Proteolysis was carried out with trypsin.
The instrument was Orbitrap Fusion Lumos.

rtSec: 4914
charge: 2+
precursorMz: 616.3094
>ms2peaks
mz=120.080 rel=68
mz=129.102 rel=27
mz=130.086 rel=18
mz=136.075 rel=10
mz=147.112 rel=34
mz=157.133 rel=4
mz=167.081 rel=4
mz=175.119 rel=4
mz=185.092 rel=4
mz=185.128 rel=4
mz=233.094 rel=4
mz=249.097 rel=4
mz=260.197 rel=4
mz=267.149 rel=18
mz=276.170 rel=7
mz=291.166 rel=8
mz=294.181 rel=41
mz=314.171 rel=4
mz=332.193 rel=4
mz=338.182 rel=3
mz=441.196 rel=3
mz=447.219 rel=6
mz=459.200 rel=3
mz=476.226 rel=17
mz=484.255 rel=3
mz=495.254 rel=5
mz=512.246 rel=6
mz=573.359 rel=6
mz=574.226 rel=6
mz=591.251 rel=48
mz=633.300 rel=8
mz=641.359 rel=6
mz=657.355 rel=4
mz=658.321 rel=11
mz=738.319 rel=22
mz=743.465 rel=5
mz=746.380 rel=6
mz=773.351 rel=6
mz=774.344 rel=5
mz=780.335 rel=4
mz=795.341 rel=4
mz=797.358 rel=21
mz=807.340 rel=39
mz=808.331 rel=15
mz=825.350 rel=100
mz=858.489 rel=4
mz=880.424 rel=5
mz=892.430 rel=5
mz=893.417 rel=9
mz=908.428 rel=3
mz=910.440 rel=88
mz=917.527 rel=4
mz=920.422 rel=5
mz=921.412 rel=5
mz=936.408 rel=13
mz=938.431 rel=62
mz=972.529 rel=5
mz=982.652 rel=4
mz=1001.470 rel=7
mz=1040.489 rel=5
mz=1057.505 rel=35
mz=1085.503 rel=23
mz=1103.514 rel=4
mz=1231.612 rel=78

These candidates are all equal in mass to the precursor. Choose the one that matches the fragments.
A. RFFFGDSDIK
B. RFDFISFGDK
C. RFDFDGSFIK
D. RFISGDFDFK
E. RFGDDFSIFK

Best fit: E

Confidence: near certain, 99%
What each peak is: y1 at 147.112, y2 at 294.181, y5 at 641.359, b4 at 476.226, b5 at 591.251, b6 at 738.319, b7 at 825.350, b8 at 938.431, b9 at 1085.503, y1-H2O at 129.102, y1-NH3 at 130.086, y2-H2O at 276.170, y9-H2O at 1057.505, b4-NH3 at 459.200, b5-NH3 at 574.226, b7-H2O at 807.340, b7-NH3 at 808.331, b8-H2O at 920.422, b8-NH3 at 921.412, a7 at 797.358, a8 at 910.440, p at 1231.612, immonium F at 120.080
Probably mixed in: FFYDYGFSGK (2+, m/z 615.78): y3 at 291.166, y5 at 495.254, y6 at 658.321, y8 at 936.408